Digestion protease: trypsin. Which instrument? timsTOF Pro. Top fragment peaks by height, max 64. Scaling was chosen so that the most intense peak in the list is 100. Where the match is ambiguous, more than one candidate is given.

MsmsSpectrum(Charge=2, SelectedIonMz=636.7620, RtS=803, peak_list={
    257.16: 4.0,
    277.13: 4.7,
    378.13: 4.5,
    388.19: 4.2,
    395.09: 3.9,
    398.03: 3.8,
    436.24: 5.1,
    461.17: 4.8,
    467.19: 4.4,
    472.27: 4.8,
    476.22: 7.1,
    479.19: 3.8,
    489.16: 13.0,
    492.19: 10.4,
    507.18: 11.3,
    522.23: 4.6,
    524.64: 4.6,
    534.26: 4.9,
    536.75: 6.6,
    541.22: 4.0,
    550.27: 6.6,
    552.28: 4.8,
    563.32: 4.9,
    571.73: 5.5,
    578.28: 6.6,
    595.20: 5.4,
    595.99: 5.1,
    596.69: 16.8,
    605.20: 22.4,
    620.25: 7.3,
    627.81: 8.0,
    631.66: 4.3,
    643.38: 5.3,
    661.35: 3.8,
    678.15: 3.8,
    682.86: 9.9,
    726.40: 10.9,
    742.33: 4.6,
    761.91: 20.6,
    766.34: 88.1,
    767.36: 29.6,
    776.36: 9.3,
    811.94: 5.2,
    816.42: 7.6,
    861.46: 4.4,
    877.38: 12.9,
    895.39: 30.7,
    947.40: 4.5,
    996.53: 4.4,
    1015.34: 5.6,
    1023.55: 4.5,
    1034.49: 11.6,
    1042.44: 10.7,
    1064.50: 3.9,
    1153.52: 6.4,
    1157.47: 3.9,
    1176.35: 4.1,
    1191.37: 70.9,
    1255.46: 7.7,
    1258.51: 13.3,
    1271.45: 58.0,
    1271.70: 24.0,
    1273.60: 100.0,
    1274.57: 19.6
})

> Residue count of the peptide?
11 residues in total.

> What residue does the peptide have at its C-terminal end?
Lysine (K)

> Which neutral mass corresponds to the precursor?
In daltons, 1271.509, from (m/z − 1.00728) × 2.

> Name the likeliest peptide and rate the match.
N[Deamidated]DFEESGSMQK
Match probability: 98%
Alternative assignments: none

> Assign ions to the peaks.
y2-H2O 257.16, b3 378.13, y4-NH3 476.22, b4-H2O 489.16, b4 507.18, y5 550.27, y7 766.34, y8-H2O 877.38, y8 895.39, y9 1042.44, y10 1157.47

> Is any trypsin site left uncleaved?
None present.